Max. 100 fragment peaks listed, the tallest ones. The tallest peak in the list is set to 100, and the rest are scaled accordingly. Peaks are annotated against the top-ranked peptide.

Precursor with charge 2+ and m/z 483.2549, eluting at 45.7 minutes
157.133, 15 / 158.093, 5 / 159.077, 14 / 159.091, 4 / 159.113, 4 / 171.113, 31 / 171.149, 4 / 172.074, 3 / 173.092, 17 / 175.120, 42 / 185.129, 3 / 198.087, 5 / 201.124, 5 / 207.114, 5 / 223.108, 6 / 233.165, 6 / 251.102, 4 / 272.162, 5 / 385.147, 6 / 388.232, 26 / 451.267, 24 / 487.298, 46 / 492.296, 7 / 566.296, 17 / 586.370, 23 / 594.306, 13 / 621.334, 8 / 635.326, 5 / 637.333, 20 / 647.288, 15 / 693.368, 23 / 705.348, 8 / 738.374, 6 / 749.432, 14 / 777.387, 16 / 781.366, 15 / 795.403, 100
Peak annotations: 175.120 [y1], 451.267 [y3], 566.296 [y4], 637.333 [y5], 738.374 [y6], 795.403 [y7], 171.113 [b2], 158.093 [y1-NH3], 777.387 [y7-H2O], 159.077 [int. GT], 173.092 [int. TA]
Hits:
* AVGTADLYR (0.99)
Mods: none
Monoisotopic mass: 964.4978 Da
Precursor error: -2.6 ppm
Bonds covered: 6 of 8
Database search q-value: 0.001
Source protein: Thioredoxin domain-containing protein (THAPSDRAFT_25846, B8CGA6)
Location: 14-22
Measured neutral mass: 964.495 Da
Order not fixed by the main ion series: A1-V2, L7-Y8

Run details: Sample details: organism: Thalassiosira pseudonana; strain: CCMP1335; material: whole cells; treatment: cobalt added (no zinc); time: log phase; medium: EDTA-buffered trace metal seawater medium. Peptides were generated by digestion with trypsin. MS instrument: Q Exactive.